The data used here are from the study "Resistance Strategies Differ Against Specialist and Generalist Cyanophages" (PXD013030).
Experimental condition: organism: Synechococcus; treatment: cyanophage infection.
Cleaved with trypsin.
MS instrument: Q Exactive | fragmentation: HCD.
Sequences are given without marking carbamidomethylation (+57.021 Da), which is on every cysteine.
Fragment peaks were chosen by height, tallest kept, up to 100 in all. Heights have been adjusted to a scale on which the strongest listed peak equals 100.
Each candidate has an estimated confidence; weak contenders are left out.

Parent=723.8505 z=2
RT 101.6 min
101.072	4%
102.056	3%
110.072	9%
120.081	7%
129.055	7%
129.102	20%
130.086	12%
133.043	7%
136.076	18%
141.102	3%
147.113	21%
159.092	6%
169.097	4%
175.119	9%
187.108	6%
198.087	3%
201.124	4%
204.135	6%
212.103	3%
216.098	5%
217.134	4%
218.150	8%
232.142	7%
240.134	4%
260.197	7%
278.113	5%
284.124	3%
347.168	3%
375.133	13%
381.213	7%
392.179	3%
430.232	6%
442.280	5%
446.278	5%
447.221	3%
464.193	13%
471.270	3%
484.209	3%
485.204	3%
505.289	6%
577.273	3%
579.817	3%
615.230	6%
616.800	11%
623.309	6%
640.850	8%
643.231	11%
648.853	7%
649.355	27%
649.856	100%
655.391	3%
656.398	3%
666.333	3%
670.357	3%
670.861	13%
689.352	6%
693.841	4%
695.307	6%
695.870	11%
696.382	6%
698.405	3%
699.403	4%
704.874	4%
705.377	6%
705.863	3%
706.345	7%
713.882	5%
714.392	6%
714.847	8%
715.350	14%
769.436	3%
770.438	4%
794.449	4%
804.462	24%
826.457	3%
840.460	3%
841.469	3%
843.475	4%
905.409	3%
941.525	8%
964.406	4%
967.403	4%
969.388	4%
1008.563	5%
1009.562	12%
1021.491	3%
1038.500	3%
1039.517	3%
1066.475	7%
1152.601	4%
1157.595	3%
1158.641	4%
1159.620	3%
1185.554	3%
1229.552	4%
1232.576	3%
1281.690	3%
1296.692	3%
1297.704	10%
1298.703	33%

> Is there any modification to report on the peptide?
No, nothing to report.

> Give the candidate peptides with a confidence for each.
DVCMHPVQVYAK (0.99)

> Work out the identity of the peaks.
804.462 [y7] | 147.113 [y1] | 129.102 [y1-H2O] | 136.076 [imm Y] | 715.350 [p-H2O++ iso1] | 375.133 [b3] | 130.086 [y1-NH3] | 616.800 [y10++] | 643.231 [b5] | 110.072 [imm H] | 714.847 [p-H2O++] | 218.150 [y2] | 941.525 [y8] | 133.043 [imm C(cam)] | 381.213 [y3] | 1066.475 [b9] | 187.108 [a2] | 1229.552 [b10] | 967.403 [b8] | 101.072 [imm Q] | 201.124 [y2-NH3] | 666.333 [y11++] | 471.270 [y8++] | 1232.576 [y10] | 484.209 [b8++]

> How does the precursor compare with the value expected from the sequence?
Using the theoretical m/z of 723.8470, one obtains an error of +4.8 ppm.

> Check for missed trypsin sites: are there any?
It has none.

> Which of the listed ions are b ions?
b3, b5, b8, b9 and b10.

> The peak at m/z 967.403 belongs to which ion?
m/z 967.403 is b8: the first 8 residues (DVCMHPVQ), charge 1+.